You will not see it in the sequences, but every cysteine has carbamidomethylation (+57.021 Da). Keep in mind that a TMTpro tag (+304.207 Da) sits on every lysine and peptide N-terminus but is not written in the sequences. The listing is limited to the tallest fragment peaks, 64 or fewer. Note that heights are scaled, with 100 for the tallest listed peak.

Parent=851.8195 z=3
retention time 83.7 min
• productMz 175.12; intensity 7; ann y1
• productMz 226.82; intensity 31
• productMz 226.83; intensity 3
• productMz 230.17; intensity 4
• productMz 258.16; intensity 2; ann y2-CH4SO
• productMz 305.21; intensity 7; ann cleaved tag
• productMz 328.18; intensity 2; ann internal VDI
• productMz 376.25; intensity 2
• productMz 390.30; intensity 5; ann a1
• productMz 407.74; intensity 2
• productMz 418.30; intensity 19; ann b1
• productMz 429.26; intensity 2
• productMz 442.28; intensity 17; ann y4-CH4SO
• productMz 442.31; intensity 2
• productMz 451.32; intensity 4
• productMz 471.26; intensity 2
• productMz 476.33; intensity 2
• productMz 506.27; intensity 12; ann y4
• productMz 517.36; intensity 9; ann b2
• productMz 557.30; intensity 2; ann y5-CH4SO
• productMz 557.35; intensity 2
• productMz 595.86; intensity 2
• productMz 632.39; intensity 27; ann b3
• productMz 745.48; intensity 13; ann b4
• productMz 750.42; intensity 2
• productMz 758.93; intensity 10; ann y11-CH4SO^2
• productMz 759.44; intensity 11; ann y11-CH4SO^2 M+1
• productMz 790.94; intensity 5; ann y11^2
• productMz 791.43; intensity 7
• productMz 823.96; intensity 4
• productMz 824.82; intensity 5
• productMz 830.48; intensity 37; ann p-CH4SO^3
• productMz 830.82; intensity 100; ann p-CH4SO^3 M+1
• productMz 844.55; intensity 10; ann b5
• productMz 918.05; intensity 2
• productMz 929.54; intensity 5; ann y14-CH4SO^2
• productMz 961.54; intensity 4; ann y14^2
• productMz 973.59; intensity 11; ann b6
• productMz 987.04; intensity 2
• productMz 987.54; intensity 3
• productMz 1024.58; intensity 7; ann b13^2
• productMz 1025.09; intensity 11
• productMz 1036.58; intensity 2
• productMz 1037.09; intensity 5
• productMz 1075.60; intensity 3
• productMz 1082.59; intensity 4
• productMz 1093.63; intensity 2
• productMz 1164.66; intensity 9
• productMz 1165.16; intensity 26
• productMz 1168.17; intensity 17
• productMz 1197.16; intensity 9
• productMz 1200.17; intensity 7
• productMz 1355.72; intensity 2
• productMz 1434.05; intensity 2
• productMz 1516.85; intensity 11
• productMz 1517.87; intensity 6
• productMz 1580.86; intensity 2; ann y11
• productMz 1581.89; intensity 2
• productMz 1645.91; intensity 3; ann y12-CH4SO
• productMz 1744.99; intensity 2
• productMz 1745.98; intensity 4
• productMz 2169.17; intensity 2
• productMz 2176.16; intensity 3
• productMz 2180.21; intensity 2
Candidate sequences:
* LVDIVEPTEKTVDALM[+15.9949]R: near certain
Precursor error: -0.5 ppm; Backbone bonds with an ion: 8 of 16; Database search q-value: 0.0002

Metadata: For digestion, trypsin was used. MS instrument: Orbitrap Fusion Lumos.